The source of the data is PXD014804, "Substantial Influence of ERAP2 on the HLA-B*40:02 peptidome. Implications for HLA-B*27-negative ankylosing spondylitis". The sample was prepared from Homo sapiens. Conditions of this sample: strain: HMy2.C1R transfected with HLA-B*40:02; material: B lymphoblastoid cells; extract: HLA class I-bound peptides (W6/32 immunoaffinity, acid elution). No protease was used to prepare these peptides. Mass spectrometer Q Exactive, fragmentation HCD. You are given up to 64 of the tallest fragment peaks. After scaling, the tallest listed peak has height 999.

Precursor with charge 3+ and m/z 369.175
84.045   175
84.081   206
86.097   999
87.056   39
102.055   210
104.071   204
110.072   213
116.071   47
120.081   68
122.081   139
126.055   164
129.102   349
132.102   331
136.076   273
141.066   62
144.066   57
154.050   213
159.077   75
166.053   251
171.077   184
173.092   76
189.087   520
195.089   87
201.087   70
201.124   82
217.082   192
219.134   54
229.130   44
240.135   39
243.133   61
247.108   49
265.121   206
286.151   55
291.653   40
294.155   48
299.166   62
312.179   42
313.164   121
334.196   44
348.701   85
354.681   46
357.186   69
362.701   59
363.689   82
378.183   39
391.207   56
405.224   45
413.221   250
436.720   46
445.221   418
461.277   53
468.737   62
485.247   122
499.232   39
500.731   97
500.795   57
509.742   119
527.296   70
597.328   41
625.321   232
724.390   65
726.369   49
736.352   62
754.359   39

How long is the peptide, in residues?
The peptide is 9 residues long.

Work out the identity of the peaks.
166.053 [y1], 265.121 [y2], 499.232 [y4], 726.369 [y6], 363.689 [y6++], 445.221 [y7++], 509.742 [y8++], 217.082 [b2], 201.124 [y2-CH4SO], 413.221 [y7-CH4SO++], 500.731 [y8-H2O++], 189.087 [a2], 391.207 [int. YAR], 84.045 [imm(E-H2O)], 102.055 [imm(E)], 110.072 [imm(H)], 136.076 [imm(Y)]

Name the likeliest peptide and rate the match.
SEYARPHVM[Oxidation]
ID confidence: 90%
Other possibilities: SEYTRSYVT (prob. 5%)
Different peptides fit this precursor.

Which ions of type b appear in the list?
b2.

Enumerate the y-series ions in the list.
y1, y2, y4, y6, y7 and y8.

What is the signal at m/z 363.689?
Assignment for m/z 363.689: y6++, i.e. the last 6 residues (ARPHVM), charge 2+.